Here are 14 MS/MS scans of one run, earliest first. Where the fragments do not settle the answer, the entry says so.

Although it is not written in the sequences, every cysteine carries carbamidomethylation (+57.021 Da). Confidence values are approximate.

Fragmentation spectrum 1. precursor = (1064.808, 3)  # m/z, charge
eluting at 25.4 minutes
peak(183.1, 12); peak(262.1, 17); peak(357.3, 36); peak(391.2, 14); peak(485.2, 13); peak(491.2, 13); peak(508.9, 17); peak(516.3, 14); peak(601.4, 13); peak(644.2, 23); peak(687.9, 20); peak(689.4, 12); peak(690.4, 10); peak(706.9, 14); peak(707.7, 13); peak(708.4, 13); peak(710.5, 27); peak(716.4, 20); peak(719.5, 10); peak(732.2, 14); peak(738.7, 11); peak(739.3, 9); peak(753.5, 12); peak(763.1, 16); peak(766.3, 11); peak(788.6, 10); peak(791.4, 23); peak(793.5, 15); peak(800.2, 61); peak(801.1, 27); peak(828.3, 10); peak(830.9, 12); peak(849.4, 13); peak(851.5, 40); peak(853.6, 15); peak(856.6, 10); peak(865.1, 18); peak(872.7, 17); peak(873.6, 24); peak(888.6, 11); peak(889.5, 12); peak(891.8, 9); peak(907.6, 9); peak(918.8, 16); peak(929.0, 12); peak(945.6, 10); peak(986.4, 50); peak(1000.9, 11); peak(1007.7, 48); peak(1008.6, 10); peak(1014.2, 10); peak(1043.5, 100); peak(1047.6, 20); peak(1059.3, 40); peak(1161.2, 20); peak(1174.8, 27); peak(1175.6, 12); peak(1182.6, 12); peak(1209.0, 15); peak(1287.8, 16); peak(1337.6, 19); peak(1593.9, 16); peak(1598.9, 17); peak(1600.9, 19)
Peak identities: 262.1: y2 +SR | 1047.6: y9 | 644.2: y12++ +PAA | 1598.9: y16 | 800.2: y16++ | 1014.2: y21++ | 1209.0: y26++ | 391.2: b4 | 907.6: b9 | 719.5: b16++ | 1593.9: b18 +GV | 601.4: y5-H2O | 889.5: b9-H2O | 788.6: b18-H2O++ | 849.4: y17++ or y27+++
Suggested sequence: GDAM(ox)KAGEMGGGSGNTGVPGASPAAEGNKNQDSR via the M+1 peak
Conf.: 55%
Not ruled out: GDAM(ox)KAGEMGGGSGNTGVPGASPAAEGNKN(deam)QDSR, probability 10%; GDAM(ox)KAGEMGGGSGNTGVPGASPAAEGN(deam)KNQDSR, probability 5%

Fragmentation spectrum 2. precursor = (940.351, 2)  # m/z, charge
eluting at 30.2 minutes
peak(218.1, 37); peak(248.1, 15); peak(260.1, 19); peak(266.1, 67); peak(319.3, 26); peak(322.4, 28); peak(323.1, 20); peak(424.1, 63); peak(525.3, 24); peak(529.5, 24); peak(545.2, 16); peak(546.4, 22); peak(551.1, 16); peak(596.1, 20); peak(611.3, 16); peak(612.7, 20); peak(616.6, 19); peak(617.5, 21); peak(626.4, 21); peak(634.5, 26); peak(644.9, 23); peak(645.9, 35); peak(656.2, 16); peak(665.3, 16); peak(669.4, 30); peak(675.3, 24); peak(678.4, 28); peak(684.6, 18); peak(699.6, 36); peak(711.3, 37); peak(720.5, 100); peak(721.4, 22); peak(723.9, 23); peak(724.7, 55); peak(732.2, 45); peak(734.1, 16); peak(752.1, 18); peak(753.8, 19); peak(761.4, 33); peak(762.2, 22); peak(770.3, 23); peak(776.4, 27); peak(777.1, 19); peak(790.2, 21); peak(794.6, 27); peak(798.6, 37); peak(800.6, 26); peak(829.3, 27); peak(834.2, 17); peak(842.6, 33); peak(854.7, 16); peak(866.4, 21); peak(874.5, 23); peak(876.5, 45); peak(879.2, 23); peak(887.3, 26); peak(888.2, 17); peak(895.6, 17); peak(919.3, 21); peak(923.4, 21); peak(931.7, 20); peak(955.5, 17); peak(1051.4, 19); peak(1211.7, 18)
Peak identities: 266.1: y2 +CS | 323.1: y3 +G | 424.1: y4 +T | 525.3: y5 +T | 669.4: y7 +GS | 829.3: y8 +C | 723.9: y13++ | 675.3: b6 | 1051.4: b9 +CDT | 248.1: y2-H2O | 931.7: prec-H2O++
Suggested sequence: N(deam)GTCLKCDTCGSTTGCS
Conf.: 55%

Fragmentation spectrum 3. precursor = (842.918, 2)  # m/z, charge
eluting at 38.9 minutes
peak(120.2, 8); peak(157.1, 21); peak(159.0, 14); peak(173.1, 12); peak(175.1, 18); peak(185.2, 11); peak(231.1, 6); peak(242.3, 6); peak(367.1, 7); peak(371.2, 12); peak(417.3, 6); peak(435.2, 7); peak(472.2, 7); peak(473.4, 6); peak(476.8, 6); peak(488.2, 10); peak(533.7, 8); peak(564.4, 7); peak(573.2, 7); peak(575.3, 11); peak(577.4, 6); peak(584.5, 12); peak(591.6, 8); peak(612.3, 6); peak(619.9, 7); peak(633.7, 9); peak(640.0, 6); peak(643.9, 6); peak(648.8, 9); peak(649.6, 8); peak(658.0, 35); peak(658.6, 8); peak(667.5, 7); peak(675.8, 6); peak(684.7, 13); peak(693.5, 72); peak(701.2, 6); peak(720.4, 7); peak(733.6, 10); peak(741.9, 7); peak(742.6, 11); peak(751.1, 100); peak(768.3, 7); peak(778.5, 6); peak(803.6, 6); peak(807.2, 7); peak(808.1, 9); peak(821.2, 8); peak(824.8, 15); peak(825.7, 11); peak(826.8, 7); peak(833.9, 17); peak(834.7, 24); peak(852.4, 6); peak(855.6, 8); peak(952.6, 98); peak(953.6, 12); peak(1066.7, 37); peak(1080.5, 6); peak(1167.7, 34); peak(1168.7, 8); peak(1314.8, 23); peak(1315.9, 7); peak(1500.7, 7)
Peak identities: 175.1: y1 +R | 667.5: y5 | 768.3: y6 +T | 855.6: y7 +S | 952.6: y8 +P | 476.8: y8++ | 1066.7: y9 +N | 533.7: y9++ | 1167.7: y10 +T | 584.5: y10++ | 1314.8: y11 +F | 658.0: y11++ | 693.5: y12++ +A | 1500.7: y13 +N(deam) | 751.1: y13++ | 185.2: b2 +AL | 371.2: b4 +N(deam)A | 733.6: b7 +FTN | 684.7: y12-H2O++ | 591.6: a6 | 157.1: a2 or y1-H2O | 833.9: prec-H2O++ | 120.2: immonium F | 953.6: y8 isotope | 1168.7: y10 isotope | 1315.9: y11 isotope
Suggested sequence: ALN(deam)AFTNPSTNSYKR
Conf.: 98%
Mods: deamidation on N3 | Chemical formula: C73H113N21O25 | Matched intensity: 66% | Cleavages seen: 10 of 14

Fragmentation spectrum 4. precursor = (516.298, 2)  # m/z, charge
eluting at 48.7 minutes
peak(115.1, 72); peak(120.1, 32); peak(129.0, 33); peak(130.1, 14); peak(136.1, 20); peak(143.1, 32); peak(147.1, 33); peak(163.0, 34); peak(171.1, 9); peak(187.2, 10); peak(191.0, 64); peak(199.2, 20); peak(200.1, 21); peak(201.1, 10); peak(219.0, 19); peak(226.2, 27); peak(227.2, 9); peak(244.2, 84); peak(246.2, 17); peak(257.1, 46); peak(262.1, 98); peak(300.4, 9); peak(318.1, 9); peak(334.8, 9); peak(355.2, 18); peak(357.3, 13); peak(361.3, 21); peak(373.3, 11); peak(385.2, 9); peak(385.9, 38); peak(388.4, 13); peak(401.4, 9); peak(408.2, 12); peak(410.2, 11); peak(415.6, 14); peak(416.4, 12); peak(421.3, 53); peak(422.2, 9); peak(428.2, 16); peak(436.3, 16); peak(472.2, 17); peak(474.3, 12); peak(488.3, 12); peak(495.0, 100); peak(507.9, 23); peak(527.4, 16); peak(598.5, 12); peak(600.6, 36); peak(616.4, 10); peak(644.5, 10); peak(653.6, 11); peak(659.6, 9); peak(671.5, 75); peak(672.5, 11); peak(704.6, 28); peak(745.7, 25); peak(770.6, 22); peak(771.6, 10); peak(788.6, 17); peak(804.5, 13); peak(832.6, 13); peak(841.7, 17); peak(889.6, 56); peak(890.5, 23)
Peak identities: 147.1: y1 +K | 244.2: y2 +P | 373.3: y3 +E | 472.2: y4 +V | 600.6: y5 +K | 671.5: y6 +A | 770.6: y7 +V | 385.9: y7++ | 841.7: y8 +A | 421.3: y8++ | 191.0: b1 +(carb)-F | 262.1: b2 +A | 361.3: b3 +V | 659.6: b6 +AKV | 788.6: b7 +E | 129.0: y1-H2O | 226.2: y2-H2O | 163.0: a1 | 120.1: immonium F | 672.5: y6 isotope | 771.6: y7 isotope
Suggested sequence: (carb)-FAVAKVEPK
Conf.: 90%
Mods: carbamylation on the N-terminus | Chemical formula: C48H78N12O13 | Matched intensity: 47% | Cleavages seen: 8 of 8

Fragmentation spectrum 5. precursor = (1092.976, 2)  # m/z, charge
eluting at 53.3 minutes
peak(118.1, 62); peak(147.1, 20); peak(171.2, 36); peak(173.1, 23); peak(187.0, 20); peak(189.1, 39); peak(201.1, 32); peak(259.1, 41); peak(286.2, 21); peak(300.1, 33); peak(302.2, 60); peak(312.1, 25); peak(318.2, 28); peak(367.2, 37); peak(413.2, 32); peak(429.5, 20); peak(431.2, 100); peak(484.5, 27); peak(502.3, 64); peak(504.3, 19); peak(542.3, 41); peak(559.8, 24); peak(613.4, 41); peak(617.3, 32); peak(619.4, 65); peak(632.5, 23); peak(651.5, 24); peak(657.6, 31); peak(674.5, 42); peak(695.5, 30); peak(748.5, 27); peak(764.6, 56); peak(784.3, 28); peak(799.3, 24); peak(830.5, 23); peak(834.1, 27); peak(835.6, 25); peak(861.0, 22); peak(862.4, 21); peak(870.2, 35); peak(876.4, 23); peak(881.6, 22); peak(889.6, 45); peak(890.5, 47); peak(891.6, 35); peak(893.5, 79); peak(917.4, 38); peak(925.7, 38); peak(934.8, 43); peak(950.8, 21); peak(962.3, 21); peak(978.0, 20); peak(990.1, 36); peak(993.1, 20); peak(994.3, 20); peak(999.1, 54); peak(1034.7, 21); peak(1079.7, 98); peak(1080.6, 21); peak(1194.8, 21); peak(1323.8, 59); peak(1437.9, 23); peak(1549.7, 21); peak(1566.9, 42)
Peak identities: 118.1: y1 +V | 189.1: y2 +A | 318.2: y3 +E | 504.3: y5 +GE | 619.4: y6 +N(deam) | 748.5: y7 +E | 862.4: y8 +N | 286.2: b3 +VVS | 651.5: b6 +VEH | 764.6: b7 +I | 893.5: b8 +E | 1079.7: b10 +GE | 1194.8: b11 +D | 1323.8: b12 +E | 1437.9: b13 +N | 1566.9: b14 +E | 870.2: b16++ +N(deam)G | 999.1: b18++ +EE | 367.2: b4-H2O | 1549.7: b14-NH3 | 171.2: a2 | 950.8: b9 or y17++ | 1034.7: b19++ or y19-H2O++ | 1080.6: b10 isotope
Suggested sequence: VVSVEHIEGEDENEN(deam)GEEAV
Conf.: 90%
Mods: deamidation on N15 | Chemical formula: C89H137N23O41 | Matched intensity: 41% | Cleavages seen: 14 of 19

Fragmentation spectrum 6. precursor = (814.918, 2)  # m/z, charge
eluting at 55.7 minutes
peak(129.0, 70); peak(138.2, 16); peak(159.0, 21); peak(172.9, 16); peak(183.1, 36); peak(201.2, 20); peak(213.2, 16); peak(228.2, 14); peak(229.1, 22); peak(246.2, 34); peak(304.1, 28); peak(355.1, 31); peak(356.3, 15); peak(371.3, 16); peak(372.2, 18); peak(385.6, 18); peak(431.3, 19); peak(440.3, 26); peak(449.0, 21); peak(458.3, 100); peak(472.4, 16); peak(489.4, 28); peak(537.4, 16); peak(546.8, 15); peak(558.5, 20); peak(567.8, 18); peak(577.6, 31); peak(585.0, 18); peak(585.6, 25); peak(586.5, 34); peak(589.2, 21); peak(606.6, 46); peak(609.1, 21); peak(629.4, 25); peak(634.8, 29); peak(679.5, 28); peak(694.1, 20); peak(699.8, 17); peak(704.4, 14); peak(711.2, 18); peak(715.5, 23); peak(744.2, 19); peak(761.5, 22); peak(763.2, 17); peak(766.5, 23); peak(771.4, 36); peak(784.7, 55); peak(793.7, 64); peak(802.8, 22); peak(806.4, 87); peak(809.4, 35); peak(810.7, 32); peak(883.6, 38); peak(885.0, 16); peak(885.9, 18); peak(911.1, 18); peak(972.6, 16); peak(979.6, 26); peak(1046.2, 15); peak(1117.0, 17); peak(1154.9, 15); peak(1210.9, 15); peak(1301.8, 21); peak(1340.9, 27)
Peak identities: 246.2: y2 +VK | 458.3: y4 +PD | 586.5: y5 +K | 1301.8: y11 | 715.5: y12++ +K | 629.4: b5 | 744.2: b6 +D | 972.6: b8 +DL | 228.2: y2-H2O | 229.1: y2-NH3 | 440.3: y4-H2O | 806.4: prec-H2O++ | 159.0: immonium W
Suggested sequence: (carb)-GVKDWDDLAKPDVK
Conf.: 70%

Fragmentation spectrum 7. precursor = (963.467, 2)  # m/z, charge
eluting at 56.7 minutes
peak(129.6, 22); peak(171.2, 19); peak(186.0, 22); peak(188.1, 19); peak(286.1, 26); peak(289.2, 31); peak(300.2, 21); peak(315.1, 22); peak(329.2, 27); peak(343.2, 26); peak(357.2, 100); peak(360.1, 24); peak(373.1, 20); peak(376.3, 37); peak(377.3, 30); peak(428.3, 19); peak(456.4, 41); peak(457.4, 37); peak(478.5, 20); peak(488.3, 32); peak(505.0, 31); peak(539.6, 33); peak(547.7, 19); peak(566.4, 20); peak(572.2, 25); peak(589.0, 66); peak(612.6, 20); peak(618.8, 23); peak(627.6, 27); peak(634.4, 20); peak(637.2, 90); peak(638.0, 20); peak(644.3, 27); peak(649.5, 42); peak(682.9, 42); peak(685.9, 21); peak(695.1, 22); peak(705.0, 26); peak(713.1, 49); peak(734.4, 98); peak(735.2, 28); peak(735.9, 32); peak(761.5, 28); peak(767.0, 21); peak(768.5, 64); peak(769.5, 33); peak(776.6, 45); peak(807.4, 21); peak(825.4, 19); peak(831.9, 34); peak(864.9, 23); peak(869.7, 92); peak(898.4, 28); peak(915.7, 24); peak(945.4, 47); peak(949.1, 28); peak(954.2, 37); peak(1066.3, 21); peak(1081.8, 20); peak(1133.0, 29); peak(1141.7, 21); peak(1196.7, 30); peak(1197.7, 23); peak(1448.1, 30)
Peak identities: 478.5: y4 | 1081.8: y9 | 1196.7: y10 +D | 634.4: y11++ +A | 171.2: b2 +AV | 286.1: b3 +D | 357.2: b4 +A | 456.4: b5 +V | 329.2: a4 | 428.3: a5 | 954.2: prec-H2O++ | 1197.7: y10 isotope
Suggested sequence: AVDAVMAADSTMRQPFSK via the M+1 peak
Conf.: 70%

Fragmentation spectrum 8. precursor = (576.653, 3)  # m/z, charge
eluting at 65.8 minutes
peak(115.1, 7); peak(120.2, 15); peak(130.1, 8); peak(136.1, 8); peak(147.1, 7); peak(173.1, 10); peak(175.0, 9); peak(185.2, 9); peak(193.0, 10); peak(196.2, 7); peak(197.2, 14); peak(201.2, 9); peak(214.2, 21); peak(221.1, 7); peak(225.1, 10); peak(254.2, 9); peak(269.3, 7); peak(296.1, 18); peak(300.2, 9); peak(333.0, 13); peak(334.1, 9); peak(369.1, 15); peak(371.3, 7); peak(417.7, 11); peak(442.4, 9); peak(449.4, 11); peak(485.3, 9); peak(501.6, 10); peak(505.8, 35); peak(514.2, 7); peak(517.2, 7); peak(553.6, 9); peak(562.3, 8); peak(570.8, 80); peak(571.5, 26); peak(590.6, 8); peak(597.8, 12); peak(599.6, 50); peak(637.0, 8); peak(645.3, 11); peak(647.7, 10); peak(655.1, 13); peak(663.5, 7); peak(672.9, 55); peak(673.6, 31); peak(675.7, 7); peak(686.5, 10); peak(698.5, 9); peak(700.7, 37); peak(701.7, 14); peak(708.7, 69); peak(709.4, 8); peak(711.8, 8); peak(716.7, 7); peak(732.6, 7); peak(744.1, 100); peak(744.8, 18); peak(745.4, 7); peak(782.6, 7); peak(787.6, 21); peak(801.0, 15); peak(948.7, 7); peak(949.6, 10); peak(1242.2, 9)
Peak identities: 175.0: y1 +R | 700.7: y6 | 599.6: y10++ | 672.9: y11++ +F | 708.7: y12++ +A | 744.1: y13++ +A | 225.1: b2-NH3 | 296.1: b3-NH3 | 514.2: b5-NH3 | 505.8: b9-H2O++ | 214.2: a2 | 570.8: prec-H2O+++ | 120.2: immonium F | 701.7: y6 isotope
Suggested sequence: QLAAFERPN(deam)GLLIER
Conf.: 90%
Mods: deamidation on N9 | Chemical formula: C77H126N22O23 | Matched intensity: 51% | Cleavages seen: 6 of 14

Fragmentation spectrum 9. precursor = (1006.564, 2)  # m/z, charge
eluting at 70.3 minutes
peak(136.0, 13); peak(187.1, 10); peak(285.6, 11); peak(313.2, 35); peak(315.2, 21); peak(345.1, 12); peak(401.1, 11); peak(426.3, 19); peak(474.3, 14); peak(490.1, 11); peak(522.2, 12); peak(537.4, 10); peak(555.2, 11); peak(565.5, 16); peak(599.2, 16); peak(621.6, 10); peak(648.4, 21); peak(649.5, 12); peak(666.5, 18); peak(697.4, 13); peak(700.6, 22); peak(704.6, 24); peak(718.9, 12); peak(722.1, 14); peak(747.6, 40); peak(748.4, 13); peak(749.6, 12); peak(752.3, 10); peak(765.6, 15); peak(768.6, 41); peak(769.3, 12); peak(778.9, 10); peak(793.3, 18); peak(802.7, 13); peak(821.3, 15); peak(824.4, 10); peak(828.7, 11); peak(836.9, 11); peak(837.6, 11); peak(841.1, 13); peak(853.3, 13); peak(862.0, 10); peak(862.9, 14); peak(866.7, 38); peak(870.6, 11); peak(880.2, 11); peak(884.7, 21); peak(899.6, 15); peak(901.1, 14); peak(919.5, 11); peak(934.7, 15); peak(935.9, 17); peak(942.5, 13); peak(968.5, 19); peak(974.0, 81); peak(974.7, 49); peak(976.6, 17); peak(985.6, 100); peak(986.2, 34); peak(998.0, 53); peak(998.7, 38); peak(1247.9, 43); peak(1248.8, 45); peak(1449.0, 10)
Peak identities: 474.3: y4 | 700.6: y6 +PE | 1247.9: y11 | 793.3: y14++ +HTV | 934.7: y17++ +LGL | 315.2: b3 +(carb)-TLG | 565.5: b5 +LH | 666.5: b6 +T | 765.6: b7 +V | 747.6: b7-H2O | 998.0: prec-H2O++ | 748.4: b7-H2O isotope
Suggested sequence: (carb)-TLGLHTVPVTLHPEVEVK
Conf.: 80%

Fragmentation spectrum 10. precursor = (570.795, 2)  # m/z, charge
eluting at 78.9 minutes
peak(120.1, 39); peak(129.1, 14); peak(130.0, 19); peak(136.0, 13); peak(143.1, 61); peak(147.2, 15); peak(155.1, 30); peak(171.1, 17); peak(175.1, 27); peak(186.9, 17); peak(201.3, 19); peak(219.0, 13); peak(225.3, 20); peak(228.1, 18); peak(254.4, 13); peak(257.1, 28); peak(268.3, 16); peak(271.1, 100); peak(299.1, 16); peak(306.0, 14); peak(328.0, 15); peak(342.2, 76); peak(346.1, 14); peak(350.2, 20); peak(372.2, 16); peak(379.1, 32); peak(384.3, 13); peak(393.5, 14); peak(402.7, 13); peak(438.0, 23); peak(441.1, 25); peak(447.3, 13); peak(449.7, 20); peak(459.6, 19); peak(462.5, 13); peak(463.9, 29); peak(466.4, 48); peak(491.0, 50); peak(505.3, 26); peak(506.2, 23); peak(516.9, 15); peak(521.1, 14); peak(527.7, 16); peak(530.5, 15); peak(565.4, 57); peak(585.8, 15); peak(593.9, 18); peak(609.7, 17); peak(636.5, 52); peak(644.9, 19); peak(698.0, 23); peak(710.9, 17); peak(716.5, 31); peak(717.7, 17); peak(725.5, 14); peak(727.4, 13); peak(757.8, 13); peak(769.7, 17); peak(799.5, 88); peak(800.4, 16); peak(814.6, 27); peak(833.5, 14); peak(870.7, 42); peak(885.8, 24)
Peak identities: 175.1: y1 +R | 379.1: y3 +FG | 466.4: y4 +S | 565.4: y5 +V | 636.5: y6 +A | 799.5: y7 +Y | 870.7: y8 +A | 143.1: b1 +(carb)-V | 271.1: b2 +Q | 342.2: b3 +A | 505.3: b4 +Y | 120.1: immonium F | 136.0: immonium Y | 800.4: y7 isotope
Suggested sequence: (carb)-VQAYAVSFGR
Conf.: 90%
Mods: carbamylation on the N-terminus | Chemical formula: C51H77N15O15 | Matched intensity: 42% | Cleavages seen: 8 of 9

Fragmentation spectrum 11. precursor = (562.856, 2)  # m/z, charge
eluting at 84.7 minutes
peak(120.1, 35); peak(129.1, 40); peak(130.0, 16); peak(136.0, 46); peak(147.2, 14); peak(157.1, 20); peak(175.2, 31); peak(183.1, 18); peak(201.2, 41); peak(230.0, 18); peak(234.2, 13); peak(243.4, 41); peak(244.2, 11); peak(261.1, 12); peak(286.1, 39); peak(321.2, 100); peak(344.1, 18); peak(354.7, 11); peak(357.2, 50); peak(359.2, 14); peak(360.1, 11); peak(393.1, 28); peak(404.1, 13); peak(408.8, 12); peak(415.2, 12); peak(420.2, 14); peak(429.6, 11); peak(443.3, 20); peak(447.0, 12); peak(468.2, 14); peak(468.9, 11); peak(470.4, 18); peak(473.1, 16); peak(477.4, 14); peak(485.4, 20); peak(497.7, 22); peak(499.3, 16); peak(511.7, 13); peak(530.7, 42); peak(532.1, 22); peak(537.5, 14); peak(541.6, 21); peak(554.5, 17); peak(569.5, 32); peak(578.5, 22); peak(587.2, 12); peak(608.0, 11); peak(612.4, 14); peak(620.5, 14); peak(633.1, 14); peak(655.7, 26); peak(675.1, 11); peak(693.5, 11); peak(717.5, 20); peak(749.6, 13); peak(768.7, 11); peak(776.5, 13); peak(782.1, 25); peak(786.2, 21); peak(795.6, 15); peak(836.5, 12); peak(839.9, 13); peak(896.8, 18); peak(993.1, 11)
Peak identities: 147.2: y1 +K | 244.2: y2 +P | 485.4: y4 +KL | 768.7: y7 +LGL | 157.1: b1 +(carb)-L | 286.1: b2 +E | 470.4: b4 +AL | 129.1: a1 | 499.3: a5 | 357.2: b3 or y3
Suggested sequence: (carb)-LEALGLKLPK
Conf.: 85%
Mods: carbamylation on the N-terminus | Chemical formula: C52H93N13O14 | Matched intensity: 18% | Cleavages seen: 7 of 9

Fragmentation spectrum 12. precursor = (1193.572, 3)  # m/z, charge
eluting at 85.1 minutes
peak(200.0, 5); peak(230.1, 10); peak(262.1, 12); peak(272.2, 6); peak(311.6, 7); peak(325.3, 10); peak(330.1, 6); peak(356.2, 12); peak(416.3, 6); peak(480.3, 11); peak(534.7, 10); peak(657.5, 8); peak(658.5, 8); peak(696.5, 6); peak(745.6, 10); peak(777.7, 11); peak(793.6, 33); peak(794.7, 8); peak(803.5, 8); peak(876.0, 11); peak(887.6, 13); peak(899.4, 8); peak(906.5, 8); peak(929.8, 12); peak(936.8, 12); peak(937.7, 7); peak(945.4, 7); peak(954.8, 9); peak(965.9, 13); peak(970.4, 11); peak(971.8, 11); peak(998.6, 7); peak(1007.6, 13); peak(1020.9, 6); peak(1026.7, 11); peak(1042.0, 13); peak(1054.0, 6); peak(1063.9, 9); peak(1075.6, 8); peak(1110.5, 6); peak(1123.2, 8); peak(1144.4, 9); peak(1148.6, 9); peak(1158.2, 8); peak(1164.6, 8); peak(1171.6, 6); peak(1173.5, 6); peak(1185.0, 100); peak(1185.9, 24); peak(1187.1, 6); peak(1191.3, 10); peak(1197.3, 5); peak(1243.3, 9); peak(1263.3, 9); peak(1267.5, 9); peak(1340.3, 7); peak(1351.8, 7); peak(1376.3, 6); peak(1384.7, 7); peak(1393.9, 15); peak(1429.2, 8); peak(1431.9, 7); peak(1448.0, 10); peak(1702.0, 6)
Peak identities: 480.3: y4 | 696.5: y6 +TD | 793.6: y7 +P | 906.5: y8 +L | 971.8: y18++ | 1243.3: y24++ | 1429.2: y28++ | 262.1: b2 +TC | 887.6: b17++ | 1075.6: b10-H2O | 794.7: y7 isotope
Suggested sequence: TCIEAM(ox)AATQGGTQSLHTNALDEALALPTDFSAR via the M+1 peak
Conf.: 55%

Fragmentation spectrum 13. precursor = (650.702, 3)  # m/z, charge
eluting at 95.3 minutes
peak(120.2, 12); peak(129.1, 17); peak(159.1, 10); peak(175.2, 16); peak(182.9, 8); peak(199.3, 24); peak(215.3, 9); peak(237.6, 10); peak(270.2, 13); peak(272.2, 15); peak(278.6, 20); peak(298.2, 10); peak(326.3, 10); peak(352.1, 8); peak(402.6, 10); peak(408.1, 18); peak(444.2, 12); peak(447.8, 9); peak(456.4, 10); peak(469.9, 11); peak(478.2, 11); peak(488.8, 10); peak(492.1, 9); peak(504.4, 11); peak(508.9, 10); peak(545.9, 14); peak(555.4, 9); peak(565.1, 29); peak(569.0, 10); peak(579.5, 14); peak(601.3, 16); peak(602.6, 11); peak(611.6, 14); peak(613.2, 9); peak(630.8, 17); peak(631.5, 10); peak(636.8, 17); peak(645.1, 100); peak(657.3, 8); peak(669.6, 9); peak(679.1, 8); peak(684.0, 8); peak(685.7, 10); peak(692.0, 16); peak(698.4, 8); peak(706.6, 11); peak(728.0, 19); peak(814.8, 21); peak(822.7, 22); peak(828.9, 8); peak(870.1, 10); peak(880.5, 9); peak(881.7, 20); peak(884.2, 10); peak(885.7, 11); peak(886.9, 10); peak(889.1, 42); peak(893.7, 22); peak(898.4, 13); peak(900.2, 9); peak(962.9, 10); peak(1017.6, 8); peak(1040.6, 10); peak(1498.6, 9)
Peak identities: 175.2: y1 +R | 237.6: y4++ +AAR | 602.6: y5 +E | 565.1: y11++ | 679.1: y13++ +ID | 270.2: b2 +(carb)-II | 822.7: b7 | 893.7: b8 +A | 456.4: y4-NH3 | 129.1: a1 | 645.1: prec-H2O+++
Suggested sequence: (carb)-IIARPIDALEAAAEAARR
Conf.: 75%

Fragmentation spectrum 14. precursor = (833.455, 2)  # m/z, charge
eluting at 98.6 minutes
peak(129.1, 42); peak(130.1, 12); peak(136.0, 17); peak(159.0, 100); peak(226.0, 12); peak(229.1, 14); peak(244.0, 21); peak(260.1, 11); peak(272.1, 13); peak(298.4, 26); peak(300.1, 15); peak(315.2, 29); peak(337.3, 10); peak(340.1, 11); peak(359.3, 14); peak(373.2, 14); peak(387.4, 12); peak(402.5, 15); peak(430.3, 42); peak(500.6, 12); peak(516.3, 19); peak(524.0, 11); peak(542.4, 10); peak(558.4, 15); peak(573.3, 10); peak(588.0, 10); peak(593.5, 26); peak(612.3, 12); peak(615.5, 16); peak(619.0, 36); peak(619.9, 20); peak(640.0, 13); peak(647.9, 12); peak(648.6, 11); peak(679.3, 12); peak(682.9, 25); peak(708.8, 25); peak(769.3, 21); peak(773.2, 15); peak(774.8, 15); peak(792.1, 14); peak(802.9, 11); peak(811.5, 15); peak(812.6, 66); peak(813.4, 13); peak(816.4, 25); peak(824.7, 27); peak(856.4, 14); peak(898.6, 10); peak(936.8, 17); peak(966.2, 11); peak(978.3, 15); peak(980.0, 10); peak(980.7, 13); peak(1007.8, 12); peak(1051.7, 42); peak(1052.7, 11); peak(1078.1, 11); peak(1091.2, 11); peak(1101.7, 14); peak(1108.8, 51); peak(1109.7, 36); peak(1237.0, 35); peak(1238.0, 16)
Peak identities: 373.2: y3 +LLK | 593.5: y5 +GY | 1051.7: y9 | 1108.8: y10 +G | 1237.0: y11 +K | 619.0: y11++ | 244.0: b2 +(carb)-SL | 430.3: b3 +W | 558.4: b4 +K | 615.5: b5 +G | 129.1: y1-H2O | 402.5: a3 | 824.7: prec-H2O++ | 136.0: immonium Y | 159.0: immonium W | 1052.7: y9 isotope | 1109.7: y10 isotope | 1238.0: y11 isotope
Suggested sequence: (carb)-SLWKGPFVDGYLLK
Conf.: 85%
Mods: carbamylation on the N-terminus | Chemical formula: C81H120N18O20 | Matched intensity: 44% | Cleavages seen: 6 of 13

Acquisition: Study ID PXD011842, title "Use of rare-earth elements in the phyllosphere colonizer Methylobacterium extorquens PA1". In terms of species, the sample is from Methylorubrum extorquens PA1. The sample: strain: PA1; material: bacterial cells. Protein cleavage by trypsin. These are HCD spectra acquired on Orbitrap Fusion. Fragment m/z values are accurate only to about 0.5.